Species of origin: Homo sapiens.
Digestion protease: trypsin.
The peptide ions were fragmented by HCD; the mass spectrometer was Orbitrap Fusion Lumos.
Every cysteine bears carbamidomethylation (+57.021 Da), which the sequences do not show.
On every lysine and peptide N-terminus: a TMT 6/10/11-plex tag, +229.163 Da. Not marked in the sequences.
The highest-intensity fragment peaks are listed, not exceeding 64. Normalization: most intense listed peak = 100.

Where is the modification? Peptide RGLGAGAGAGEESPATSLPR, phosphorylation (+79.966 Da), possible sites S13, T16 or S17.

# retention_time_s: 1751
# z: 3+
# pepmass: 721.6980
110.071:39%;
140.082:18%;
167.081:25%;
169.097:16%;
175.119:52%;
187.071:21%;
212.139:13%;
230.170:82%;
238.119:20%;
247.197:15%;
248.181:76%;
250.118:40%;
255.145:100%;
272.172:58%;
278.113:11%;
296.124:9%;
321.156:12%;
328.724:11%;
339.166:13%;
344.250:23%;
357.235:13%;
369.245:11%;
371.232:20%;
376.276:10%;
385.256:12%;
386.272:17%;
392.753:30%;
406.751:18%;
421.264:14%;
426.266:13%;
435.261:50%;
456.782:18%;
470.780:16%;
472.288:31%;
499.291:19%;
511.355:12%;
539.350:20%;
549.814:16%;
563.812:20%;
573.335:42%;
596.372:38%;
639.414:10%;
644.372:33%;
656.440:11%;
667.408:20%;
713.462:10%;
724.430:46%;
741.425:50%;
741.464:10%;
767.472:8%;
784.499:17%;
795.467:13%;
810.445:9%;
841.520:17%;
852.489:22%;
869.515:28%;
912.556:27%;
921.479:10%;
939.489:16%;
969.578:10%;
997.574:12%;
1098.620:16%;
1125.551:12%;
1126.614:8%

On the basis of y(5) at 573.335, y(6) at 644.372 and y(7) at 741.425, the site that fits is S13, not T16. Ion(s) y(5) at 573.335, y(6) at 644.372 and y(7) at 741.425: match for S13, no match for S17. The residue carrying it is S13: RGLGAGAGAGEES(ph)PATSLPR.

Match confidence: near certain
Assigned peaks: y(2)-NH3 = 255.145, tag ion = 230.170, y(2) = 272.172, y(1) = 175.119, b(8)++ = 435.261, y(7) = 741.425, b(6)-NH3 = 724.430, y(5) = 573.335, b(4)-NH3 = 596.372, y(6) = 644.372, y(4) = 472.288, b(8) = 869.515, b(8)-NH3 = 852.489, int GE = 187.071, b(11)++ = 563.812, b(5)-NH3 = 667.408, b(6)++ = 371.232, b(3)-NH3 = 539.350, b(10)++ = 499.291, b(7)++ = 406.751, a(8) = 841.520, b(1) = 386.272, int PA = 169.097, a(11) = 1098.620, y(9)-H3PO4 = 939.489, b(9)++ = 470.780, b(7)-NH3 = 795.467, b(2)-NH3 = 426.266, b(10) = 997.574, y(3) = 385.256, y(11)-H3PO4 = 1125.551, a(10) = 969.578, y(8)-H3PO4 = 810.445, b(11) = 1126.614